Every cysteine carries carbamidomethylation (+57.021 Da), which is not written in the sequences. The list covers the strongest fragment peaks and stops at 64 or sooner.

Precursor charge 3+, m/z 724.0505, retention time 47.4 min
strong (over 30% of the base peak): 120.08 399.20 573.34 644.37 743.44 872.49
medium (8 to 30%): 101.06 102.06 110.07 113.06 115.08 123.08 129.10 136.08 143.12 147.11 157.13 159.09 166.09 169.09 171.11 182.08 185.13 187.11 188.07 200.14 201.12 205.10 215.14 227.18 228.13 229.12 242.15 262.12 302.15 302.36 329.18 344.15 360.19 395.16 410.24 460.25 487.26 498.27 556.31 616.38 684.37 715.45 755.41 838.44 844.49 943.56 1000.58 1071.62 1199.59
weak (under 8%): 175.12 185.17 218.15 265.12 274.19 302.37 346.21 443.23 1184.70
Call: AIGSVQQATLDDVEVALNQAK
Confidence: 99%
Could also be: n/a
PTMs: none; Precursor error: +0.9 ppm; From protein: Bifunctional protein PutA (putA, A0AAN5Q153); Position in protein: 586-606; Protein's organism: Legionella pneumophila; Peptide ends: one end was not made by the enzyme; Stretches of unproven order: A1-I2, V5-Q6, T9-D12
Annotated peaks:
644.37  y6
743.44  y7
573.34  y5
872.49  y8
460.25  y4
157.13  a2
1199.59  b12
185.13  b2
201.12  y2-NH3
102.06  Imm-E
344.15  internal-LDD
329.18  b4
556.31  b6
838.44  b9-H2O
147.11  y1
129.10  y1-H2O
242.15  b3
200.14  y2-H2O
410.24  b5-H2O
755.41  b8
684.37  b7
443.23  y4-NH3
346.21  y3
218.15  y2

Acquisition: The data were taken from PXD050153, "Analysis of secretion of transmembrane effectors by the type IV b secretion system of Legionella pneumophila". Species: Legionella pneumophila. The peptides result from digestion with trypsin. The measurements used Q Exactive as the mass spectrometer and HCD for fragmentation.